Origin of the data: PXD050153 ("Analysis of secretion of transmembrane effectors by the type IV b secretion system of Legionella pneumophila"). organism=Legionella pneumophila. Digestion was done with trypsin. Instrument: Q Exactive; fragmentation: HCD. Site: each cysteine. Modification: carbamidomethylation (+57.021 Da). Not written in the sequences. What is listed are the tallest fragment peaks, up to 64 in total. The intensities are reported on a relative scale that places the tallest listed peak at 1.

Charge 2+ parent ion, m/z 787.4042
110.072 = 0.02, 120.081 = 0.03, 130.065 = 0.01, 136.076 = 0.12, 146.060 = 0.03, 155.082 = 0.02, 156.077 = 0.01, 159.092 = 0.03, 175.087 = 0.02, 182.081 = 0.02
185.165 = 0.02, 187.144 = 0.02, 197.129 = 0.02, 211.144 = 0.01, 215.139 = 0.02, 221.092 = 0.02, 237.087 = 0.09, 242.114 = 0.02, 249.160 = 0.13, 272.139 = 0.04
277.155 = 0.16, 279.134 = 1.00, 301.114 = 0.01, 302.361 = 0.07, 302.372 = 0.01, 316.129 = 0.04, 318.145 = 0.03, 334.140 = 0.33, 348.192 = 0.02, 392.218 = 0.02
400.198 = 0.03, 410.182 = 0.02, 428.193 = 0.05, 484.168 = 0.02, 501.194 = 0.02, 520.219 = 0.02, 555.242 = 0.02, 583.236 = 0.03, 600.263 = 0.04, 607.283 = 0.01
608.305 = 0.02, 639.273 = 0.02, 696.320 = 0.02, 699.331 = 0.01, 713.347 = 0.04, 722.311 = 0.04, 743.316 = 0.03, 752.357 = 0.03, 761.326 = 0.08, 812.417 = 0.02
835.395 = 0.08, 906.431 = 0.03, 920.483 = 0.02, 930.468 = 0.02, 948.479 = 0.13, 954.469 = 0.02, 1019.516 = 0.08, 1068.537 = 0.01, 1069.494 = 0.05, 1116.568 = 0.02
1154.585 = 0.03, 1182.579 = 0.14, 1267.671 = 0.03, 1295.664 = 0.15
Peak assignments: 182.081 is y1 +Y, 279.134 is y2 +P, 392.218 is y3 +L, 277.155 is b2 +IY, 348.192 is b3 +A, 954.469 is b9, 1069.494 is b10 +D, 1182.579 is b11 +L, 1295.664 is b12 +L, 249.160 is a2, 1154.585 is a11, 1267.671 is a12, 197.129 is int(PV), 211.144 is int(LP), 607.283 is int(PVGSHE), 110.072 is imm(H), 136.076 is imm(Y)
Top hit: IYAPVGSHEDLLPY (0.90)
Calculated monoisotopic mass: 1572.7824 Da | Mass error: +7.3 ppm | Cleavages seen: 7 of 13 | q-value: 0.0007